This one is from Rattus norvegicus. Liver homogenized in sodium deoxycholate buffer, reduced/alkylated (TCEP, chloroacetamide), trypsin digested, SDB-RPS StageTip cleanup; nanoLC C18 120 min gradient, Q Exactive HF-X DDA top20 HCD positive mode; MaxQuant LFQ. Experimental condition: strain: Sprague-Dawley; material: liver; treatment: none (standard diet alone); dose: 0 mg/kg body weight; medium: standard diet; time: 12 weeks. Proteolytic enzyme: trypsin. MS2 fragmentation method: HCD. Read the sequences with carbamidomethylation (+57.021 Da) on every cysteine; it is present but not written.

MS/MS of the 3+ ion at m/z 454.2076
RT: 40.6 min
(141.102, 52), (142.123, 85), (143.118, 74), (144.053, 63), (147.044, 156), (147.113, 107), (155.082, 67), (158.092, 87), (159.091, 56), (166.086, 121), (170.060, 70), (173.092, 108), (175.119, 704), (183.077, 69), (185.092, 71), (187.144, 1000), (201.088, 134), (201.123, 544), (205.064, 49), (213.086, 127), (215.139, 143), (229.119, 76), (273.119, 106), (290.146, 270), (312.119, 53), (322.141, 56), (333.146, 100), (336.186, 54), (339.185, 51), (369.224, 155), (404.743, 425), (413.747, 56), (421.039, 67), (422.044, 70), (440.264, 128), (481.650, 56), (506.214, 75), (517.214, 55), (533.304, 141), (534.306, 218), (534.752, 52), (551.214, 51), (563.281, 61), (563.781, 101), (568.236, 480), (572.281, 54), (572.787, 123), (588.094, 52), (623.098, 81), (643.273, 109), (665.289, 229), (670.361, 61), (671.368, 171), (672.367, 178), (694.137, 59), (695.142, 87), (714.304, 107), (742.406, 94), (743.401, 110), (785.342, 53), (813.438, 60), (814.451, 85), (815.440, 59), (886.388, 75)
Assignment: DIVM[Oxidation]TAAHCNGR
Match confidence: 99%
Molecular formula: C53H89N19O19S2; Mass error: -1.0 ppm; Share of listed intensity explained: 22%; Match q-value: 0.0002; Neutral mass: 1359.601 Da; Residues whose order the peaks leave open: D1-I2, C9-G11
Fragment matches: 175.12 is y1+; 506.21 is y4+; 643.27 is y5+; 322.14 is y5++; 714.30 is y6+; 785.34 is y7+; 886.39 is y8+; 517.21 is y9++; 229.12 is b2+; 158.09 is y1-NH3+; 201.12 is a2+